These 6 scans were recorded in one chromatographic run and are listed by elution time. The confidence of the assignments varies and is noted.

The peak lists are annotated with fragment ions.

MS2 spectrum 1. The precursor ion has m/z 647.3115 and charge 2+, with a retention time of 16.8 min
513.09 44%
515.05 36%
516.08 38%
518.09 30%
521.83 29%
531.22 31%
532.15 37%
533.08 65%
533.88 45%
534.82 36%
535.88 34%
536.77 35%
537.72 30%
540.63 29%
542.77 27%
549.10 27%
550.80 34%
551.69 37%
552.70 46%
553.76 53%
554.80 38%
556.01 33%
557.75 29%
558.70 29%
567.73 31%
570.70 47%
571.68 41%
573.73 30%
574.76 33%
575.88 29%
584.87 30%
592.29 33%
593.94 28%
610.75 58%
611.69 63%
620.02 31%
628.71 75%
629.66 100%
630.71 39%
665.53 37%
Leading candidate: not identified

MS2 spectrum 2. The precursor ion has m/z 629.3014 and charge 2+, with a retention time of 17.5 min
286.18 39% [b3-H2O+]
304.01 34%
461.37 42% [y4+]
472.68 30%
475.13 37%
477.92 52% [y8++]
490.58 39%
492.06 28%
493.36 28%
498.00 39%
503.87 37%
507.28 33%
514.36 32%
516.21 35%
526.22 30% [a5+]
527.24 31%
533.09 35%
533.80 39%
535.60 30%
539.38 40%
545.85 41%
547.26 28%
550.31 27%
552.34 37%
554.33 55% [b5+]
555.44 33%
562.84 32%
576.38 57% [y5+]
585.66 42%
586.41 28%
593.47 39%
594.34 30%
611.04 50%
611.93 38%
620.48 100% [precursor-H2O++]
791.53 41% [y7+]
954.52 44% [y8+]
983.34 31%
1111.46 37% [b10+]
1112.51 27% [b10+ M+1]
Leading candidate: SSEYSKN(deam)GEKK (0.98)
Share of listed intensity explained: 34%; Order not shown by the fragments: S1-E3, G8-K10

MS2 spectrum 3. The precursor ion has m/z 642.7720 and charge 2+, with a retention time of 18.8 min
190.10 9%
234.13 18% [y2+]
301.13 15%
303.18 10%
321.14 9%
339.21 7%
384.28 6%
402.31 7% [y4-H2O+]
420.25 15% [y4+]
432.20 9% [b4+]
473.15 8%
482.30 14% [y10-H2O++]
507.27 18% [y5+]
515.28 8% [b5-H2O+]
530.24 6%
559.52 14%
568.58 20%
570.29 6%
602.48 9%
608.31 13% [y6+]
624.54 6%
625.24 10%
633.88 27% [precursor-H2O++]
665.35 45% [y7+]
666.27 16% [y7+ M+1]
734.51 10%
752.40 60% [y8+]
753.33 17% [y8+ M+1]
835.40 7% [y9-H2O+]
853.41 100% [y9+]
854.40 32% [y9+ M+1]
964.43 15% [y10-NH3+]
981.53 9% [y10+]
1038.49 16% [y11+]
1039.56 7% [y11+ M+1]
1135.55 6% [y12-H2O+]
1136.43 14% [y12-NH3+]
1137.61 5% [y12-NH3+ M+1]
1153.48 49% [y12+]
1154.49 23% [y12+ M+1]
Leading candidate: MN(deam)GQTSGTSGESK (0.98)
Share of listed intensity explained: 79%; Order not shown by the fragments: G10-E11, S12-K13

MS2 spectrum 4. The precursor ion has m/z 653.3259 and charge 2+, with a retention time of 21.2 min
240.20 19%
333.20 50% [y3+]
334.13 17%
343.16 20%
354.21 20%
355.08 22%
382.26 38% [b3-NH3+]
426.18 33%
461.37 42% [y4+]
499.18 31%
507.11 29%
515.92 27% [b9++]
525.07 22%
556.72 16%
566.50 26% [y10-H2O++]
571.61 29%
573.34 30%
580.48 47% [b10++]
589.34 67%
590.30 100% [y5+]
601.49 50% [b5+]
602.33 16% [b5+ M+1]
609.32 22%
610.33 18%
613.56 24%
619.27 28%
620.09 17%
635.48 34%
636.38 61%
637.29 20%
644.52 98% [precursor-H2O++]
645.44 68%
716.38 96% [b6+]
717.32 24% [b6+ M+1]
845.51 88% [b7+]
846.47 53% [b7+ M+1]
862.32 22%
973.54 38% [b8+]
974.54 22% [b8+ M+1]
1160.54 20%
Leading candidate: RIEAMN(deam)EKGEK (0.95)
Share of listed intensity explained: 54%; Order not shown by the fragments: R1-M5

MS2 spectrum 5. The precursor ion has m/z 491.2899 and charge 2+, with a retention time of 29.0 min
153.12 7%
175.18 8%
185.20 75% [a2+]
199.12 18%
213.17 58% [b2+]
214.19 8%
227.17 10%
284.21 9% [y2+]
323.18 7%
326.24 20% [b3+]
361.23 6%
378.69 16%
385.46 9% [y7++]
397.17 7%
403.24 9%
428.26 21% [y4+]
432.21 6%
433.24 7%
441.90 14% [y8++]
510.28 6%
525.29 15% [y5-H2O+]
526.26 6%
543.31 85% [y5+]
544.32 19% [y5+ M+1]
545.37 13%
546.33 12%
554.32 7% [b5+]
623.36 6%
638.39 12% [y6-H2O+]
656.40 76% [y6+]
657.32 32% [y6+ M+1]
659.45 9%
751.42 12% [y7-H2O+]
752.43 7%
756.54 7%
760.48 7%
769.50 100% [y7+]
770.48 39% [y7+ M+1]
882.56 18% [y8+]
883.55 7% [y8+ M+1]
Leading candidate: VLLLN(deam)GSHK (0.99)
Share of listed intensity explained: 77%; Order not shown by the fragments: G6-S7, H8-K9

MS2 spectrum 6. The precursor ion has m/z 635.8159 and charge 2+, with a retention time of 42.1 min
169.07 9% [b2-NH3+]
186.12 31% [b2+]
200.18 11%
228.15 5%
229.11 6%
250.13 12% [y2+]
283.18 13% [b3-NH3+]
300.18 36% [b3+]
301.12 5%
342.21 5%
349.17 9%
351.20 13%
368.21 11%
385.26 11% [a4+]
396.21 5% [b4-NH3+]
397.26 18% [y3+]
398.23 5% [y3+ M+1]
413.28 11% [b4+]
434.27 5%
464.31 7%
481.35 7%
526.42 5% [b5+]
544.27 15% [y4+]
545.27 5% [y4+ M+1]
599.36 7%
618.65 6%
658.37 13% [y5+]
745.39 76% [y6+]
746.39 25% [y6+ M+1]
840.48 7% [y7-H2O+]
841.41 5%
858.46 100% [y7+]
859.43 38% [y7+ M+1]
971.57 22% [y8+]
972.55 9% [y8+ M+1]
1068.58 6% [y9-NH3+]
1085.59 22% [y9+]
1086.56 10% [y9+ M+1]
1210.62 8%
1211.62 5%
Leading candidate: ANNLLSNFFCK (0.99)
Share of listed intensity explained: 81%; Order not shown by the fragments: A1-N2, C10-K11

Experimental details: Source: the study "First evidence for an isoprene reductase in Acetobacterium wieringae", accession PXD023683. Experimental condition: organism: enrichment culture (Acetobacterium wieringae and Comamonas sp.); material: cells; medium: H2/bicarbonate minimal medium; treatment: isoprene; time: 10 days. enzyme=trypsin. Mass spectrometer: Orbitrap Fusion Lumos. Fragmentation method: HCD. Fragment tolerance: 0.5 m/z.